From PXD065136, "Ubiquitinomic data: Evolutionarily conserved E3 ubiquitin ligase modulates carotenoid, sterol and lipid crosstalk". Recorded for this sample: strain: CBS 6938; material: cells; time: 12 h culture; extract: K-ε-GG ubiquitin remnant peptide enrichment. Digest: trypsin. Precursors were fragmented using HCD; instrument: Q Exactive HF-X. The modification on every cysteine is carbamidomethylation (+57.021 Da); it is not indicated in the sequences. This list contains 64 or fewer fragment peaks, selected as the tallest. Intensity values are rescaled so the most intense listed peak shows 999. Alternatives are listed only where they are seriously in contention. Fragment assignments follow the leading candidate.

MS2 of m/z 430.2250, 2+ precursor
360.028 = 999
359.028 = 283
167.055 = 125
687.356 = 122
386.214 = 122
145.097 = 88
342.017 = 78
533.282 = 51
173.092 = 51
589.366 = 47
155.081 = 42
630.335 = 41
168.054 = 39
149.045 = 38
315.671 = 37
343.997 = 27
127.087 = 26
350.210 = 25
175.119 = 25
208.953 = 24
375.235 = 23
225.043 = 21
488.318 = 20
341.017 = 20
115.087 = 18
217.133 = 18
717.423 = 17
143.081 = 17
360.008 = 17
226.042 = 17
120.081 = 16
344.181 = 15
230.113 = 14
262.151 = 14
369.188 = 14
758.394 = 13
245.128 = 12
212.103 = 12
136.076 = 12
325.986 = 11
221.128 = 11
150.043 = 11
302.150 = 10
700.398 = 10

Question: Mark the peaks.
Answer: {"687.356": "y6", "386.214": "y3", "145.097": "a2", "533.282": "y4", "173.092": "b2", "155.081": "b2-H2O", "630.335": "y5", "315.671": "y5^2+", "175.119": "y1", "120.081": "Imm-F", "344.181": "y6^2+", "230.113": "b3", "369.188": "y3-NH3", "758.394": "y7", "212.103": "b3-H2O", "302.150": "int GPF"}

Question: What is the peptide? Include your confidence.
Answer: TAGPFPNR
Certainty: secure
Likely also present: AAQTILSR (2+), giving b2 143.081, y2 262.151, y3 375.235, y4 488.318, y5 589.366, y6 717.423